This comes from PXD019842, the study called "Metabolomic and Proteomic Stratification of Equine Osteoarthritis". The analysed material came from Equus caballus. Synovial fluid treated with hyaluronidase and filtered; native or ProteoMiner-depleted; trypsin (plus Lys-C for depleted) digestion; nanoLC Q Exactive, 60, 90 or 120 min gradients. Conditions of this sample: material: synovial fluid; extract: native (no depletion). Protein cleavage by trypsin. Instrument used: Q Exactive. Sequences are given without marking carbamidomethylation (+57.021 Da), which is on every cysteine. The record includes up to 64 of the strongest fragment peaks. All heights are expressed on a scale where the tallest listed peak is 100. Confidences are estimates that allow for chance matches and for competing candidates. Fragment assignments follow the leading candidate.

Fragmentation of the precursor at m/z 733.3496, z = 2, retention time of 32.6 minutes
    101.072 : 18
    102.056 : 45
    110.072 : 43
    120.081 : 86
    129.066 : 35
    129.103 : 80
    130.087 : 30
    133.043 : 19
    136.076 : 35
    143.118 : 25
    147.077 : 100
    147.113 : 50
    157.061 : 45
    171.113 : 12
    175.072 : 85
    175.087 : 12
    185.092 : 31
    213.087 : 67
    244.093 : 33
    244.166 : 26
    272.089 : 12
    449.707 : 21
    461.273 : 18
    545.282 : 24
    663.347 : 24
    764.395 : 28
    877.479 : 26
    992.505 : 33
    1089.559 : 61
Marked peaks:
| m/z | ion |
|---|---|
| 129.103 | y1-H2O |
| 130.087 | y1-NH3 |
| 147.077 | a2 |
| 147.113 | y1 |
| 157.061 | b2-H2O |
| 175.072 | b2 |
| 185.092 | DP-CO internal |
| 213.087 | DP internal |
| 244.093 | b3-H2O |
| 461.273 | y4 |
| 545.282 | y9++ |
| 663.347 | y5 |
| 764.395 | y6 |
| 877.479 | y7 |
| 992.505 | y8 |
| 1089.559 | y9 |
Plausible peptides:
1) SSSDPDLTW[+15.9949]NSLK | 0.90
Modifications: oxidation on W9
Calculated monoisotopic mass: 1464.6733 Da
Precursor error: +7.8 ppm
Cleavages seen: 8 of 12
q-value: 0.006
Measured neutral mass: 1464.685 Da
Residues whose order the peaks leave open: S3-D4, N10-L12